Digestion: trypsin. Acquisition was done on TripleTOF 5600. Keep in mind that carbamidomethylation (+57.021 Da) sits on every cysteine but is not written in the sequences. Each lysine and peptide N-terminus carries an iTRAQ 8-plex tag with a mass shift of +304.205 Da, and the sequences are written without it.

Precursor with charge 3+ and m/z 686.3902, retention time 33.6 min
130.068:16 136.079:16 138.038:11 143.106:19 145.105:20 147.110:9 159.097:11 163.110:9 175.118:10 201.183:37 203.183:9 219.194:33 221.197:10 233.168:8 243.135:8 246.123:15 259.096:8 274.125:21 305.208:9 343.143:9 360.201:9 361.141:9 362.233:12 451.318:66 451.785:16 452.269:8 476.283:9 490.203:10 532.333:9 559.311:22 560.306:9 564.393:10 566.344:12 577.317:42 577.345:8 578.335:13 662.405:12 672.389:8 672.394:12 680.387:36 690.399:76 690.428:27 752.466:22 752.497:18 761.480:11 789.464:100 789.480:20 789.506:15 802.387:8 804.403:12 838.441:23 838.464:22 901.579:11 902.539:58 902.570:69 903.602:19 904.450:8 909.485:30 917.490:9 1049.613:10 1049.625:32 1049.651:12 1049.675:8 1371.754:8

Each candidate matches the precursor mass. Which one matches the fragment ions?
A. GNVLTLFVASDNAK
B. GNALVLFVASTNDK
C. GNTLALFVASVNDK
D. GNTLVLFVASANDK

(D)

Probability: 99%
Peak identities: b1 (362.233), y1 (451.318), b2 (476.283), b3-H2O (559.311), b3-NH3 (560.306), y2 (566.344), b3 (577.317), b4-H2O (672.394), y3 (680.387), b4 (690.399), a5 (761.480), b5 (789.480), y5 (838.464), b6 (902.570), y6 (909.485), b7 (1049.625)